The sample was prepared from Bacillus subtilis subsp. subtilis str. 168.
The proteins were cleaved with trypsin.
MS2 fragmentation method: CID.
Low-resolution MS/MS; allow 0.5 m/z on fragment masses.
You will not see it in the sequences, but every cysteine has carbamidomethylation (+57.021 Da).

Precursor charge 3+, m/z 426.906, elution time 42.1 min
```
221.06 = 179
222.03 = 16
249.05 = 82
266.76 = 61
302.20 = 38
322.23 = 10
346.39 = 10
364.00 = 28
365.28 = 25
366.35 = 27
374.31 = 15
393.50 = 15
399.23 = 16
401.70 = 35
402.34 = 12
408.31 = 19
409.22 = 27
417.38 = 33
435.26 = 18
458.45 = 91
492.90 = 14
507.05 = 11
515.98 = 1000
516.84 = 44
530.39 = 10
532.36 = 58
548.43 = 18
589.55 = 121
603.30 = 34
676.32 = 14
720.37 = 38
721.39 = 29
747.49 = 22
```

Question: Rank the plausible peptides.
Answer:
1. TFDLAKAPLFR [high]

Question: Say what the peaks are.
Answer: 515.98 = y9++, 221.06 = a2, 589.55 = y10++, 458.45 = y8++, 249.05 = b2, 266.76 = y4++, 532.36 = y4, 302.20 = y5++, 401.70 = y7++, 603.30 = y5, 417.38 = y3-H2O, 364.00 = b3, 366.35 = y6++, 365.28 = b7-H2O++, 747.49 = b7

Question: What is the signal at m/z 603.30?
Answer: The peak at m/z 603.30 is assigned to y5, which represents the last 5 residues (APLFR), charge 1+.

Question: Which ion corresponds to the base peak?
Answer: The ion observed at m/z 515.98 is y9++. It represents the last 9 residues (DLAKAPLFR), charge 2+.

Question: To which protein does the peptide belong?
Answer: Surfactin synthase subunit 1 (srfAA, P27206), residues 1158 to 1168.

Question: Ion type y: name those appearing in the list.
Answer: y4, y5, y6, y7, y8, y9 and y10.